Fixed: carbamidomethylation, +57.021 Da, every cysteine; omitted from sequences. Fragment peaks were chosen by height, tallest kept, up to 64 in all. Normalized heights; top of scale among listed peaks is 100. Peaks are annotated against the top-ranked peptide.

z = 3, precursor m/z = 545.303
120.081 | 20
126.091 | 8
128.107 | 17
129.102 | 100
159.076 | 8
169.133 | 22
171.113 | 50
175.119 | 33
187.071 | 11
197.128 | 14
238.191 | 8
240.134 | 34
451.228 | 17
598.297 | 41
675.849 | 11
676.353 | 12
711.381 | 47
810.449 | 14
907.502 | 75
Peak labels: 175.119 (y1), 451.228 (y3), 598.297 (y4), 711.381 (y5), 810.449 (y6), 907.502 (y7), 675.849 (y11++), 128.107 (a1), 159.076 (int(DA-CO)), 169.133 (int(PV-CO)), 187.071 (int(DA)), 197.128 (int(PV)), 120.081 (F immonium), 676.353 (y11++ iso1)
Suggested sequence: [Acetyl]-LKDAEKPVLFFER - secure
PTMs: acetylation on the N-terminus
Formula: C77H120N18O21
Calculated monoisotopic mass: 1632.8875 Da
Matched intensity: 63%
Bonds covered: 7 of 12
Species: Homo sapiens
Precursor neutral mass: 1632.887 Da

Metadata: The sample was taken from Homo sapiens. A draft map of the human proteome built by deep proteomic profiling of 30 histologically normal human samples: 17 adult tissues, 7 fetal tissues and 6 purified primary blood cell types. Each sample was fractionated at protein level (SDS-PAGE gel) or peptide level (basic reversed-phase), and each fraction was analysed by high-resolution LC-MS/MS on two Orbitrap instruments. Recorded for this sample: clinical group: histologically normal; time: adult; material: B cells; extract: SDS-PAGE gel protein fractionation; method: gel fractionation, LTQ Orbitrap Elite; fraction: 18. Digestion enzyme: trypsin. Peptides were fragmented with HCD.